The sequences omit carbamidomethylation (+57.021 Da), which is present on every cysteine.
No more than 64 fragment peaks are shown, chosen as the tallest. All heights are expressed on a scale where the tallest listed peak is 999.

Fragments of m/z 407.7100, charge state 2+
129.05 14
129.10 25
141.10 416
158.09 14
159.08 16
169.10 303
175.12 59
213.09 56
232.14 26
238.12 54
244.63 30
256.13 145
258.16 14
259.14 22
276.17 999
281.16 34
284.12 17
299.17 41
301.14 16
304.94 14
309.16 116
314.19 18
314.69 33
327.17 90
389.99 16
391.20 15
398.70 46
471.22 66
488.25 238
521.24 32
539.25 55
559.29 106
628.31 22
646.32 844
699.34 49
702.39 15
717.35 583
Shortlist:
#1 PASAPDTR, fairly confident
PTMs: none | Chemical formula: C33H55N11O13 | Monoisotopic mass: 813.3981 Da | Matched intensity: 95% | Backbone bonds with an ion: 7 of 7 | Organism: Homo sapiens | Measured neutral mass: 813.405 Da | Order not shown by the fragments: none
Annotation: a2+ (141.10) | y1-NH3+ (158.09) | internal AS (159.08) | b2+ (169.10) | y1+ (175.12) | internal PD (213.09) | b3-H2O+ (238.12) | y4++ (244.63) | b3+ (256.13) | y2-H2O+ (258.16) | y2-NH3+ (259.14) | y2+ (276.17) | internal APD (284.12) | a4+ (299.17) | b4-H2O+ (309.16) | b4+ (327.17) | y3+ (391.20) | precursor-H2O++ (398.70) | y4-NH3+ (471.22) | y4+ (488.25) | b6-H2O+ (521.24) | b6+ (539.25) | y5+ (559.29) | y6-H2O+ (628.31) | y6+ (646.32) | y7-H2O+ (699.34) | y7+ (717.35)

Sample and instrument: The biological source of the sample is Homo sapiens. The data were collected using HCD fragmentation.